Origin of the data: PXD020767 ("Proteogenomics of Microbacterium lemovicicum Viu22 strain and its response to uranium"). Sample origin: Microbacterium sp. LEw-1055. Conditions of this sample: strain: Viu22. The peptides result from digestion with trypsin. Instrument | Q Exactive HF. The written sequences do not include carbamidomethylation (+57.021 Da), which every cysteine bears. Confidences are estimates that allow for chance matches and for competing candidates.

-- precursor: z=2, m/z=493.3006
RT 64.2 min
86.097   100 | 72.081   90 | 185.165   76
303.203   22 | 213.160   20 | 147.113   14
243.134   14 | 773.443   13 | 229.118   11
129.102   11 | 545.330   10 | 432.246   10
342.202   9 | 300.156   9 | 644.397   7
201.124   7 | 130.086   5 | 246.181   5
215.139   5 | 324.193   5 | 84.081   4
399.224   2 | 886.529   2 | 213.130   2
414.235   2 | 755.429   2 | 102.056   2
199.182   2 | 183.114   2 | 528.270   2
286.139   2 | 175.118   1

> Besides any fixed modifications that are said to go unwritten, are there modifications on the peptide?
No, nothing to report.

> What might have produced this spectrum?
VLEVLEGVK
Match confidence: 99%

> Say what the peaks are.
imm. V (72.081) | imm. K-NH3 (84.081) | imm. L/I (86.097) | imm. E (102.056) | y1-H2O (129.102) | y1-NH3 (130.086) | y1 (147.113) | a2 (185.165) | int(EV-CO) (201.124) | b2 (213.160) | int(LE-CO) (215.139) | int(EV) (229.118) | int(LE) (243.134) | y2 (246.181) | int(EGV) (286.139) | int(LEG) (300.156) | y3 (303.203) | b3-H2O (324.193) | b3 (342.202) | int(VLEG) (399.224) | y4-H2O (414.235) | y4 (432.246) | y5 (545.330) | y6 (644.397) | y7-H2O (755.429) | y7 (773.443) | y8 (886.529)

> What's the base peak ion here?
Assignment for m/z 86.097: imm. L/I, i.e. the immonium ion of leucine or isoleucine.